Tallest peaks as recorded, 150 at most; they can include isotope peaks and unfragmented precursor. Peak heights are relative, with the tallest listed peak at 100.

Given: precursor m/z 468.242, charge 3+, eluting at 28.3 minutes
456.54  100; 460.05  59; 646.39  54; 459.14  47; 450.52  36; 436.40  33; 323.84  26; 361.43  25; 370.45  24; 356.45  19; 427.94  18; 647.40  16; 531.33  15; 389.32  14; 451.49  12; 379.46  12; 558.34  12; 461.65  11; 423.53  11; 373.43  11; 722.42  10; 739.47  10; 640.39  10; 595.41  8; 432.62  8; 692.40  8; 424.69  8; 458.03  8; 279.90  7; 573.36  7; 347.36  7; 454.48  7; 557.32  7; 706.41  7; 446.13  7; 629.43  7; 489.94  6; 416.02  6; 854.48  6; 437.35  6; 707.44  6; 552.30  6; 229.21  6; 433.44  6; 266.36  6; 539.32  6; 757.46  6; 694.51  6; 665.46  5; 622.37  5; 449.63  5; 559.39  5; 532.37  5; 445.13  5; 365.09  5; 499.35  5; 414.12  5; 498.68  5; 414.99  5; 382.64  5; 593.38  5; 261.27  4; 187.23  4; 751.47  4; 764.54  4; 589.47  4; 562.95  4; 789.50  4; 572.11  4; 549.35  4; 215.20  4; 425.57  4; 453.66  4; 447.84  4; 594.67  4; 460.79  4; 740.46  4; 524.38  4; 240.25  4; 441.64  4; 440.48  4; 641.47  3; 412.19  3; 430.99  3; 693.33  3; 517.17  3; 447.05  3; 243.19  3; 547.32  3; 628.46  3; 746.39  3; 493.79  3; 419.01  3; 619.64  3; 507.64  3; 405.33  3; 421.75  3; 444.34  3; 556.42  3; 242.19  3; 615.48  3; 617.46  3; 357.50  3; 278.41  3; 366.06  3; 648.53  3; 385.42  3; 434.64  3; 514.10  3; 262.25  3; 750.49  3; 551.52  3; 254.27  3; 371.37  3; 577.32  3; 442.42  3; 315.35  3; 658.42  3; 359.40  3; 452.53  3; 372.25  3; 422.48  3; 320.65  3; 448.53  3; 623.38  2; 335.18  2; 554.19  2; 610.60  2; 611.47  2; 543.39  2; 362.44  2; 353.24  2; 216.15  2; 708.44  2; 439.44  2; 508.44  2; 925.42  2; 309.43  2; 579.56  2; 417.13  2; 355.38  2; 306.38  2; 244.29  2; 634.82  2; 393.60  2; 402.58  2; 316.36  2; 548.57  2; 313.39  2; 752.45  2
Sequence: EKLGETVDAAQNK [very high]
PTMs: none | Explained intensity: 27% | Backbone bonds with an ion: 6 of 12 | Precursor neutral mass: 1401.704 Da | Order not shown by the fragments: E1-E5, Q11-K13
Assignments:
460.05: y4
646.39: y6
323.84: y6++
370.45: b7-H2O++
427.94: b8-H2O++
647.40: y6 13C
531.33: y5
389.32: y3
379.46: b7++
373.43: y7++
739.47: b7-H2O
640.39: b6-H2O
557.32: b5
757.46: b7
532.37: y5 13C
740.46: b7-H2O 13C
641.47: b6-H2O 13C
658.42: b6

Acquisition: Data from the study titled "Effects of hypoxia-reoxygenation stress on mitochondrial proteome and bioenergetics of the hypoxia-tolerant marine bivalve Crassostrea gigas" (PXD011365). The sample analysed here came from Magallana gigas. Sample conditions: material: gill mitochondria; extract: phosphoprotein-enriched mitochondrial proteins. Digestion of the proteins employed trypsin. Ion dissociation was performed by CID. Expect fragment mass errors of up to 0.5 m/z.